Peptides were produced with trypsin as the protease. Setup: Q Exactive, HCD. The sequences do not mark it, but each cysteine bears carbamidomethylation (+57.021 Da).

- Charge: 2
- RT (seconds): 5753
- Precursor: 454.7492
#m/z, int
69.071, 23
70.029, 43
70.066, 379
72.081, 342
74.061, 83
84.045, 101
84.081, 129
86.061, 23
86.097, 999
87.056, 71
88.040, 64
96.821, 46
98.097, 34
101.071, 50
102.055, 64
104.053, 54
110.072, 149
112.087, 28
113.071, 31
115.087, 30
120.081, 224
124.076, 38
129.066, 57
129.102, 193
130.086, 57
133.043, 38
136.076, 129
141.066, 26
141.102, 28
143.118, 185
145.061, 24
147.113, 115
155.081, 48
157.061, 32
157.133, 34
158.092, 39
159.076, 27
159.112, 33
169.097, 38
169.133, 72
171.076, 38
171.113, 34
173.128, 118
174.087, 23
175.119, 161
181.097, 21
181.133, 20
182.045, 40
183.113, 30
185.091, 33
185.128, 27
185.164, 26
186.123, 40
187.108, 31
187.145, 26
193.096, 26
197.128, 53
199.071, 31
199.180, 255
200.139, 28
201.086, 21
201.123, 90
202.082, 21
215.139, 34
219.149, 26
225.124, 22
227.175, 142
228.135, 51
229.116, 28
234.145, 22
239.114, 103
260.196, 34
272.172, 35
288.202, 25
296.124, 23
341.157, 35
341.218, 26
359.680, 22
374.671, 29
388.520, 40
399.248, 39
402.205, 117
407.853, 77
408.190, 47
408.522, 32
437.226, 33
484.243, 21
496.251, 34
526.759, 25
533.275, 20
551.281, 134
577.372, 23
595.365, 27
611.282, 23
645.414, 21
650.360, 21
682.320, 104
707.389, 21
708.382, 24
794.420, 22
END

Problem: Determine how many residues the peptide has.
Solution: Residue count: 8.

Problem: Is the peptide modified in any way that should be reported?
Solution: None to report.

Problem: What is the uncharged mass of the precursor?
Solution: Using (m/z − 1.00728) × 2, the mass is 907.484 Da.

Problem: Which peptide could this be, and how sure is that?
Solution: LIMPGYSK
Conf.: 85%

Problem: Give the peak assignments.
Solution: 70.066 is immonium P | 84.081 is immonium K-NH3 | 86.097 is immonium L/I | 104.053 is immonium M | 129.102 is y1-H2O | 130.086 is y1-NH3 | 136.076 is immonium Y | 147.113 is y1 | 199.180 is a2 | 227.175 is b2 | 234.145 is y2 | 533.275 is y5-H2O | 551.281 is y5 | 682.320 is y6

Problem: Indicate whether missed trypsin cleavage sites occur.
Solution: Missed cleavages: none.

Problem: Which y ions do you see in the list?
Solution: y1, y2, y5 and y6.